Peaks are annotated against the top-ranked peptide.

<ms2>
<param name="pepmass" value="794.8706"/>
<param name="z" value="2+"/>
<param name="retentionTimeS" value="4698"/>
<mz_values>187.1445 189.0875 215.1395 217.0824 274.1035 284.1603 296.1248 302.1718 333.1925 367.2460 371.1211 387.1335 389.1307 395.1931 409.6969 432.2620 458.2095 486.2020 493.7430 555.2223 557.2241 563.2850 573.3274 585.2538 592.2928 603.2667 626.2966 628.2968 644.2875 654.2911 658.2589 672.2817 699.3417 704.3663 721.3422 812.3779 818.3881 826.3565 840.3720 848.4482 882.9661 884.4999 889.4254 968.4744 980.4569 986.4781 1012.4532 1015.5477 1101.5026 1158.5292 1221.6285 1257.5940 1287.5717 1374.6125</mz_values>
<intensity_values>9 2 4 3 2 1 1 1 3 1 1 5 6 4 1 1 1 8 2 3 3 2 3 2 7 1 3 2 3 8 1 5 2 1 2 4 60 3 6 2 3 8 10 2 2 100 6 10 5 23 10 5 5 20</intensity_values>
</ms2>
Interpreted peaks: 187.1445: a(2) | 189.0875: int. SE-28 | 215.1395: b(2) | 217.0824: int. SE | 274.1035: int. SEG | 284.1603: b(3)-18 | 302.1718: b(3) | 333.1925: y(2) | 387.1335: int. PEC[Carbamidomethyl] | 389.1307: int. SEGD | 395.1931: int. PAPE | 432.2620: y(3) | 486.2020: int. PEC[Carbamidomethyl]V | 493.7430: y(8)^2 | 555.2223: int. PAPEC[Carbamidomethyl] | 585.2538: b(6)-18 | 592.2928: y(4) | 603.2667: b(6) | 644.2875: y(11)^2 | 654.2911: int. PAPEC[Carbamidomethyl]V | 672.2817: int. PEC[Carbamidomethyl]VW | 721.3422: y(5) | 818.3881: y(6) | 889.4254: y(7) | 968.4744: y(8)-18 | 986.4781: y(8) | 1101.5026: y(9) | 1158.5292: y(10) | 1287.5717: y(11) | 1374.6125: y(12)
Likeliest peptide: TLSEGDPAPEC[Carbamidomethyl]VWK
Match probability: 99%
Alternative assignments: none
Bonds covered: 11 of 13
Organism: Toxoplasma gondii
Observed mass: 1587.727 Da
Looks chimeric with: LPRPPPPEMPESLK, 2+, precursor 794.43. Ions: 367.2460: b(3) | 573.3274: y(5) | 704.3663: y(6) | 884.4999: b(8) | 1015.5477: b(9) | 1221.6285: y(11)

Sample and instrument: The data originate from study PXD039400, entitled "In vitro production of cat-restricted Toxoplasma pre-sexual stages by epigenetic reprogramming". Organisms in this study: Homo sapiens and Toxoplasma gondii RH. The sample: strain: RH AP2XII-1 mAID / AP2XI-2 mAID; material: infected human foreskin fibroblast cells; genotype: AP2XII-1 and AP2XI-2 conditional double knockdown (auxin-inducible degron); treatment: indole-3-acetic acid (AP2 depletion); time: 48 h; medium: DMEM with 10% fetal bovine serum. Digestion of the proteins employed trypsin. The mass spectrometer used for acquisition was Q Exactive HF.